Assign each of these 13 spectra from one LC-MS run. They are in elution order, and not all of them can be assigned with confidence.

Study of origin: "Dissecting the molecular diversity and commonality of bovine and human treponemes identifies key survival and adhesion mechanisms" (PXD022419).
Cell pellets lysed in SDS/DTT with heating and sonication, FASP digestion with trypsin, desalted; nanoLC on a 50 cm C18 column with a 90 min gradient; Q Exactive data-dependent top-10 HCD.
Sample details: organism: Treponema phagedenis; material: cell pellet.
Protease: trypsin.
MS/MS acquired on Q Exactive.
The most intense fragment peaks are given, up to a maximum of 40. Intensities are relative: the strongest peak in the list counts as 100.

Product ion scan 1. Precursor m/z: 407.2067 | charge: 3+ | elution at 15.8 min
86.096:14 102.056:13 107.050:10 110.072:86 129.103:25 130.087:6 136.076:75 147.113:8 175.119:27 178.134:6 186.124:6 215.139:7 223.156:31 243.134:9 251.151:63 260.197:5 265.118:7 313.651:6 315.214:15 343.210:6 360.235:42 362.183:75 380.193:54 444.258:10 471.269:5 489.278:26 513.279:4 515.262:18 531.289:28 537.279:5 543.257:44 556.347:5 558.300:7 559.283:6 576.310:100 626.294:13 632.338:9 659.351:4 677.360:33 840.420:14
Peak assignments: y1 at 175.119; y2 at 360.235; y3 at 489.278; y4 at 576.310; y5 at 677.360; y6 at 840.420; b2 at 251.151; b3 at 380.193; b4 at 543.257; y2-NH3 at 343.210; y3-H2O at 471.269; y4-H2O at 558.300; y4-NH3 at 559.283; y5-H2O at 659.351; b3-H2O at 362.183; b5-H2O at 626.294; b5-H2O 2+ at 313.651; a2 at 223.156; a4 at 515.262; int LE-CO at 215.139; int LE at 243.134; int YT at 265.118; Imm-L/I at 86.096; Imm-E at 102.056; Imm-H at 110.072; Imm-Y at 136.076
Candidate: HLEYTSEK[Carbamidomethyl]R
Posterior probability: 75%
Alternatives: none close

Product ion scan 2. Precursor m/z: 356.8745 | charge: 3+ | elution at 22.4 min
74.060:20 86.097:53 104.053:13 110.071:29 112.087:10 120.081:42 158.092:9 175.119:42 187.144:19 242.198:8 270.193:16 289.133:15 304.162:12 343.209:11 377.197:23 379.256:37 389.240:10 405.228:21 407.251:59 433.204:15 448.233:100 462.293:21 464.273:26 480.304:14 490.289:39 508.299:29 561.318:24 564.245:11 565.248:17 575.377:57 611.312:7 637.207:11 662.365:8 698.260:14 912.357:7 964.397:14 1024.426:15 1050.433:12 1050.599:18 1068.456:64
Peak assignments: y1 at 175.119; y3 at 377.197; y4 at 448.233; y5 at 561.318; y6 at 662.365; b2 at 270.193; b3 at 407.251; b4 at 508.299; y1-NH3 at 158.092; y2-NH3 at 289.133; b3-H2O at 389.240; b4-H2O at 490.289; a2 at 242.198; a3 at 379.256; a4 at 480.304; Imm-T at 74.060; Imm-L/I at 86.097; Imm-M at 104.053; Imm-H at 110.071; Imm-R-NH3 at 112.087
Candidate: RLHTIAAMR
Posterior probability: 99%
Alternatives: none close

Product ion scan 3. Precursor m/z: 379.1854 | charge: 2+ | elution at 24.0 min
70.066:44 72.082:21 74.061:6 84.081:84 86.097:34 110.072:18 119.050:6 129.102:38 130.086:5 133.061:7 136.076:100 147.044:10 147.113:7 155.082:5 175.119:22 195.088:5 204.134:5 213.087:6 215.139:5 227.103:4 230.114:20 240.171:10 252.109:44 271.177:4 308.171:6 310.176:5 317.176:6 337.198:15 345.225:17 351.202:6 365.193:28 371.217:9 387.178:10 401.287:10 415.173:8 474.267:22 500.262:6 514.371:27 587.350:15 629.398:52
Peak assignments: y1 at 133.061; y2 at 230.114; b4 at 415.173; y2-NH3 at 213.087; a4 at 387.178; int GGH at 252.109; int GHL at 308.171; int GGHL at 365.193; Imm-P at 70.066; Imm-L/I at 86.097; Imm-H at 110.072; Imm-Y at 136.076
Candidate: YGGHLPN
Posterior probability: 35%
Alternatives: none close

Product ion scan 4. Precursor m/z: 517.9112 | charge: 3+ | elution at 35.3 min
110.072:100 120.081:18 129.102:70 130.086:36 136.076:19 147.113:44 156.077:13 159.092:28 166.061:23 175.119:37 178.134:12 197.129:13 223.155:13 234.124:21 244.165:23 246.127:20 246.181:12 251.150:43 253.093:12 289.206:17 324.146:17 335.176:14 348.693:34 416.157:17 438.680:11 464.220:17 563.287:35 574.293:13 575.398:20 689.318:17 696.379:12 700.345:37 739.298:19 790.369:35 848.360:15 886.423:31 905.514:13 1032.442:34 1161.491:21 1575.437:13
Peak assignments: y1 at 147.113; y3 at 335.176; y4 at 464.220; y5 at 563.287; y6 at 700.345; y7 at 886.423; b2 at 251.150; y1-H2O at 129.102; y1-NH3 at 130.086; a2 at 223.155; int HN[Deamidated] at 253.093; int HW at 324.146; int HN[Deamidated]Y at 416.157; Imm-H at 110.072; Imm-Y at 136.076; Imm-W at 159.092
Candidate: LHN[Deamidated]YHWHVEGMK
Posterior probability: 90%
Alternatives: none close

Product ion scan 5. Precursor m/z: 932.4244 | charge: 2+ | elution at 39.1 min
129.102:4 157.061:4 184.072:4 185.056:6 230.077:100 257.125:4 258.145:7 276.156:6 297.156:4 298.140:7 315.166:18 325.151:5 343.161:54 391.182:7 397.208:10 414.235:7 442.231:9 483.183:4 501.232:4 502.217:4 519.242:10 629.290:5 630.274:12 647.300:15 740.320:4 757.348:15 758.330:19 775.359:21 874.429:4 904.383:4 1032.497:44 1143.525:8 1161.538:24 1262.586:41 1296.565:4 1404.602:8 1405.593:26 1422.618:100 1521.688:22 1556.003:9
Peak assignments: y2 at 276.156; y3 at 391.182; y4 at 519.242; y5 at 647.300; y6 at 775.359; y7 at 874.429; y9 at 1032.497; y10 at 1161.538; y11 at 1262.586; y12 at 1422.618; y13 at 1521.688; b2 at 230.077; b3 at 343.161; b4 at 442.231; y1-H2O at 129.102; y2-H2O at 258.145; y4-H2O at 501.232; y4-NH3 at 502.217; y5-H2O at 629.290; y5-NH3 at 630.274; y6-H2O at 757.348; y6-NH3 at 758.330; y10-H2O at 1143.525; y12-H2O at 1404.602; y12-NH3 at 1405.593; b3-H2O at 325.151; a3 at 315.166; a4 at 414.235; int QQ at 257.125
Candidate: N[Deamidated]NLVC[Carbamidomethyl]TETGVQQQDEK
Posterior probability: 65%
Alternatives: NN[Deamidated]LVC[Carbamidomethyl]TETGVQQQDEK (confidence 35%)

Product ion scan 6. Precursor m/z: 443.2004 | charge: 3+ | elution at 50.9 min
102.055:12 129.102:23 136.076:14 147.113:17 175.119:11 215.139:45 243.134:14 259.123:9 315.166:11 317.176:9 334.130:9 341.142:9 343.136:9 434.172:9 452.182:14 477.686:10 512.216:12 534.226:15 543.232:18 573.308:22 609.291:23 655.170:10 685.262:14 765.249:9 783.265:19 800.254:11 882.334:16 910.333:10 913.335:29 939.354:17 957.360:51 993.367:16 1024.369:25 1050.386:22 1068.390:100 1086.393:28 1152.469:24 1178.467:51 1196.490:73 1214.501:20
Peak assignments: y1 at 147.113; y5 at 685.262; y5 2+ at 343.136; y9 2+ at 543.232; y10 at 1214.501; b2 at 243.134; y1-H2O at 129.102; y3-NH3 at 315.166; y5-H2O 2+ at 334.130; y6-NH3 at 783.265; y8-H2O 2+ at 477.686; y9-H2O 2+ at 534.226; y10-H2O at 1196.490; a2 at 215.139; Imm-E at 102.055
Candidate: LELTADWEQGK and a calcium ion in place of two protons (+37.947 Da), position not fixed by the fragments
Posterior probability: 40%
Alternatives: none close

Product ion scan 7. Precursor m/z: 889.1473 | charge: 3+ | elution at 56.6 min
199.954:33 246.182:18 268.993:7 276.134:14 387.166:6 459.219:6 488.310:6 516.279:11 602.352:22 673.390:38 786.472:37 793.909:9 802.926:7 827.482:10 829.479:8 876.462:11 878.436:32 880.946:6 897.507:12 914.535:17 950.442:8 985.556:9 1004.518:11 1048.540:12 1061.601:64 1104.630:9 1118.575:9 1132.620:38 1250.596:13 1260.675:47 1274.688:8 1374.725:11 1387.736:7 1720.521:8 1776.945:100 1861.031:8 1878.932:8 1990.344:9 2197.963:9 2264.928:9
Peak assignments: y2 at 246.182; y4 at 488.310; y5 at 602.352; y6 at 673.390; y7 at 786.472; y9 at 1061.601; b7 at 827.482; b8 at 914.535; b9 at 985.556; b10 at 1132.620; b11 at 1260.675; b12 at 1374.725; b16 at 1878.932; y12-NH3 at 1387.736; b8-NH3 at 897.507; b14-NH3 2+ at 793.909; a10 at 1104.630; int QF at 276.134; int PISAF at 516.279
Candidate: KQFGRPISAFQNTQFQLANLEVK as its M+1 isotope
Posterior probability: 95%
Alternatives: none close

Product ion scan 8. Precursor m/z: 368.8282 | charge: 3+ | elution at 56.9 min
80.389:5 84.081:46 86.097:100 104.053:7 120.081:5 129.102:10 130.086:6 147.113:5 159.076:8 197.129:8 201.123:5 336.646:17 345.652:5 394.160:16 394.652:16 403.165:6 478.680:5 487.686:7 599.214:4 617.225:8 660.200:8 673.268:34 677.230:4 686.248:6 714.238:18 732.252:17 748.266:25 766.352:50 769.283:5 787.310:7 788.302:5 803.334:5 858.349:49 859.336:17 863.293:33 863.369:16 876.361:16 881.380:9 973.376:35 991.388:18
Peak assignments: y1 at 147.113; y6 2+ at 403.165; y7 at 876.361; y8 at 991.388; y1-H2O at 129.102; y1-NH3 at 130.086; y6-H2O at 787.310; y6-NH3 at 788.302; y6-H2O 2+ at 394.160; y6-NH3 2+ at 394.652; y7-H2O at 858.349; y7-NH3 at 859.336; y8-H2O at 973.376; y8-NH3 2+ at 487.686; a2 at 201.123; Imm-K-NH3 at 84.081; Imm-L/I at 86.097; Imm-M at 104.053; Imm-F at 120.081
Candidate: LDADIFNMK with a calcium ion in place of two protons (+37.947 Da); the site is not settled
Posterior probability: 90%
Alternatives: none close

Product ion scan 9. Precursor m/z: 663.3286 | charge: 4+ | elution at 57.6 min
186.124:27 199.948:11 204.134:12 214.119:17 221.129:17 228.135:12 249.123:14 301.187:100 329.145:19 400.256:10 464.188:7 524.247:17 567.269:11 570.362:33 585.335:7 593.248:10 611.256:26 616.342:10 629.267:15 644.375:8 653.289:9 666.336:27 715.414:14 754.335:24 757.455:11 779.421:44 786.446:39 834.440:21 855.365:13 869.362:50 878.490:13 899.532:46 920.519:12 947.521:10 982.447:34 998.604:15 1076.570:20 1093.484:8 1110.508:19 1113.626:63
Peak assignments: y2 at 204.134; y3 at 301.187; y4 at 400.256; y6 at 570.362; b5 at 629.267; b7 at 855.365; y2-H2O at 186.124; b4-H2O at 464.188; b5-H2O at 611.256
Candidate: EQHSFPEIDSEKYENFVGIVPGK as its M+1 isotope
Posterior probability: 90%
Alternatives: none close

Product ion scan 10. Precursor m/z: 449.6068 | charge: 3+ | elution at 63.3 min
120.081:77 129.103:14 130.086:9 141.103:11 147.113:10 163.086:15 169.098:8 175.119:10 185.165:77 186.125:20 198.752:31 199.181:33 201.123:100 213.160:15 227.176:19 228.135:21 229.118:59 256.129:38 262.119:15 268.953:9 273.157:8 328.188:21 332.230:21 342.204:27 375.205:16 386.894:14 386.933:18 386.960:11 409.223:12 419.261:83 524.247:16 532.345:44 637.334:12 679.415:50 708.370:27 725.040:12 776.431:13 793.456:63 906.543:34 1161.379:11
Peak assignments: y1 at 147.113; y2 at 332.230; y3 at 419.261; y4 at 532.345; y5 at 679.415; y6 at 793.456; y7 at 906.543; b2 at 213.160; b3 at 328.188; y1-H2O at 129.103; y1-NH3 at 130.086; y6-NH3 at 776.431; a2 at 185.165; int LL-CO at 199.181; int IS at 201.123; int LL at 227.176; int LN at 228.135; int ID at 229.118; int NF at 262.119; int SK[Carbamidomethyl] at 273.157; int IDL at 342.204; int LNF at 375.205; Imm-F at 120.081
Candidate: VIDLLNFISK[Carbamidomethyl]K
Posterior probability: 90%
Alternatives: none close

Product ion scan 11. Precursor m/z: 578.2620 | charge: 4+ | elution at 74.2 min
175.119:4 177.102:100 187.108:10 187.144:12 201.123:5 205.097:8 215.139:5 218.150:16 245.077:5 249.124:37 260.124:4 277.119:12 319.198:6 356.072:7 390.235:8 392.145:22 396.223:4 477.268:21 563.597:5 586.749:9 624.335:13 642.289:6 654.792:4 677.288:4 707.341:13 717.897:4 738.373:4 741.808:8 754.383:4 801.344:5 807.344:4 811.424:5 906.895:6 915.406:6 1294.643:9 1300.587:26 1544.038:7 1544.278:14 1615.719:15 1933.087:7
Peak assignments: y2 at 218.150; y3 at 319.198; y4 at 390.235; y5 at 477.268; y6 at 624.335; y7 at 738.373; y12 at 1300.587; y13 2+ at 707.341; y15 at 1615.719; b2 at 205.097; y2-NH3 at 201.123; y4-NH3 2+ at 187.108; y12-NH3 2+ at 642.289; y17-NH3 2+ at 906.895; b6-H2O at 677.288; a2 at 177.102; int ED at 245.077; int FE-CO at 249.124; int SAT at 260.124; int FE at 277.119; int FED at 392.145; int PGLQ at 396.223
Candidate: GFFEDVSDLPGLQENFSATAK plus a calcium ion in place of two protons (+37.947 Da), site not determined
Posterior probability: 90%
Alternatives: none close

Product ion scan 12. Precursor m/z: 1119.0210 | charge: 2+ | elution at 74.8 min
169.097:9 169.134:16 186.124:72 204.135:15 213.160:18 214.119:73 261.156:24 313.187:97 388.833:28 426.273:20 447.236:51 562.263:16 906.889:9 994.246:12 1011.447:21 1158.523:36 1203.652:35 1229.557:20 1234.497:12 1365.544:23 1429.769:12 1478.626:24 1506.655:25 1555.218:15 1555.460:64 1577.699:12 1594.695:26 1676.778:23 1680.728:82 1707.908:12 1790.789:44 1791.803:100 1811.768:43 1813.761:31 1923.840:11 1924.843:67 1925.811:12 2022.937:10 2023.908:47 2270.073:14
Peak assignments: y2 at 204.135; y3 at 261.156; y4 at 447.236; y5 at 562.263; y10 at 1011.447; y11 at 1158.523; y12 at 1229.557; y14 at 1506.655; y16 at 1680.728; y17 at 1811.768; y18 at 1924.843; y19 at 2023.908; b2 at 214.119; b3 at 313.187; b4 at 426.273; b17 at 1790.789; a2 at 186.124; int VL at 213.160
Candidate: NVVLMSSNYAFGALADDWGGK, carrying a sodium ion in place of a proton (+21.982 Da) at an undetermined site
Posterior probability: 90%
Alternatives: none close

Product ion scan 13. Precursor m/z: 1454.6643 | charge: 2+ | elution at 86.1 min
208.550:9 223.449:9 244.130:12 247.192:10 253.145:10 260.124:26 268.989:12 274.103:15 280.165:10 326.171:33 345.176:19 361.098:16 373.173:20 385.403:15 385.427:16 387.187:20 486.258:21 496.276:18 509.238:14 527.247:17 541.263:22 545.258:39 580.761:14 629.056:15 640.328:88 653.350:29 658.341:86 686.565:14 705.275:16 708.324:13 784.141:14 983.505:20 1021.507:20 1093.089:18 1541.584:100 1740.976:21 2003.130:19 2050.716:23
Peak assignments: y3 at 260.124; b4 at 387.187; b5 at 486.258; b7 at 658.341; b10 at 983.505; b7-H2O at 640.328; int SGV at 244.130; int TGD at 274.103; int PEV at 326.171; int TGDV at 373.173; int PEVVLD at 653.350
Candidate: LTGDVTAPEVVLDSGC[Carbamidomethyl]FFSGVC[Carbamidomethyl]SM[Oxidation]TSPG as its M+2 isotope
Posterior probability: 60%
Alternatives: none close